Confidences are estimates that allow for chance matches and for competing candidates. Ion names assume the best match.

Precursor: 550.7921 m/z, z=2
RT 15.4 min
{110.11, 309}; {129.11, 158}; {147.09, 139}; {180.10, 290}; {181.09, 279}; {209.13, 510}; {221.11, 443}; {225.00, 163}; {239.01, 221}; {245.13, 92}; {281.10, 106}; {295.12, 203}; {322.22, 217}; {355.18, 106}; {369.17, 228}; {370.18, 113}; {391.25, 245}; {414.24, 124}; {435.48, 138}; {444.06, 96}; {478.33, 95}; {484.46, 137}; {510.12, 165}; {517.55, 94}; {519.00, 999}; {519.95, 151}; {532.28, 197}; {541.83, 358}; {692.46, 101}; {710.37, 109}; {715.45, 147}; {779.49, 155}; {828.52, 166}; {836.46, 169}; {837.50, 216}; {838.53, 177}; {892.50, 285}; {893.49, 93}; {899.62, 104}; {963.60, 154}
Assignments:
y_1 147.09
y_4 478.33
y_7 779.49
y_8 892.50
y_9 963.60
b_2 209.13
b_3 322.22
b_7 710.37
y_1-H2O 129.11
y_3 or b_4-H2O 391.25
y_6 or b_7-H2O 692.46
p-H2O^2+ 541.83
y_8 isotope 893.49
Ranked matches: {"HAISTISPM[Oxidation]K": "99%"}
Modified residues: oxidation on M9; Precursor error: +0.1 ppm; Cleavages seen: 6 of 9; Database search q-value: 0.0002; Organism: Ruminiclostridium cellulolyticum; Observed mass: 1099.570 Da; Stretches of unproven order: S4-I6, P8-M9

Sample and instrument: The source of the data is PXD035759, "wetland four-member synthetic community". The sample: organism: Ruminiclostridium cellulolyticum + Desulfovibrio vulgaris + Methanospirillum hungatei + Methanosaeta concilii; strain: H10 + Hildenborough + JF-1 + GP6; material: cells (quad-culture cell pellet); medium: modified VM medium with 10 g/L cellulose. Protein cleavage by trypsin. MS/MS on LTQ Orbitrap Elite, fragmentation by HCD. Fragments were measured at unit resolution, so match them within 0.5 m/z.